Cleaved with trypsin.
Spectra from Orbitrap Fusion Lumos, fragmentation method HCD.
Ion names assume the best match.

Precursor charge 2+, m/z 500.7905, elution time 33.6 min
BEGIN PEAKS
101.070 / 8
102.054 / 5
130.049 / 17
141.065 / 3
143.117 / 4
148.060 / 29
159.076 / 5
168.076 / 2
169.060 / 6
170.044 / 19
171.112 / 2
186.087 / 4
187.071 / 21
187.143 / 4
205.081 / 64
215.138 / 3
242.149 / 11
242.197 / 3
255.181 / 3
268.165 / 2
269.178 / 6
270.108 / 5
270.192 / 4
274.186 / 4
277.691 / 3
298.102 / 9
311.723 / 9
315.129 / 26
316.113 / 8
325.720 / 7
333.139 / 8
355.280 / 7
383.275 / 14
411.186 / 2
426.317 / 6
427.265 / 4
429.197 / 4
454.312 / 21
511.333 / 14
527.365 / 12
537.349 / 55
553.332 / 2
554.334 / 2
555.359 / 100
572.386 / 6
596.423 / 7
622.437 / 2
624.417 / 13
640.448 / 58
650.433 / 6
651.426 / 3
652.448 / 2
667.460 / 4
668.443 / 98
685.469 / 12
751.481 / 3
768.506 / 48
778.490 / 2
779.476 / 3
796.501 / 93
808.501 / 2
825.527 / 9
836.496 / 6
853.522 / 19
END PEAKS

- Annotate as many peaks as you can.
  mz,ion
148.060,y1 +E
205.081,y2 +G
333.139,y3 +Q
270.192,b2 +RI
383.275,b3 +I
454.312,b4 +A
555.359,b5 +T
668.443,b6 +L
796.501,b7 +Q
853.522,b8 +G
427.265,b8²⁺
130.049,y1-H2O
187.071,y2-H2O
315.129,y3-H2O
316.113,y3-NH3
429.197,y4-NH3
537.349,b5-H2O
269.178,b5-H2O²⁺
650.433,b6-H2O
325.720,b6-H2O²⁺
778.490,b7-H2O
779.476,b7-NH3
836.496,b8-NH3
242.197,a2
355.280,a3
426.317,a4
527.365,a5
640.448,a6
768.506,a7
825.527,a8
186.087,internal-QG
187.143,internal-TL-CO
215.138,internal-TL
242.149,internal-LQ
101.070,Imm-Q
102.054,Imm-E

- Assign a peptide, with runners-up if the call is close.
  #1 RIIATLQGE (0.99)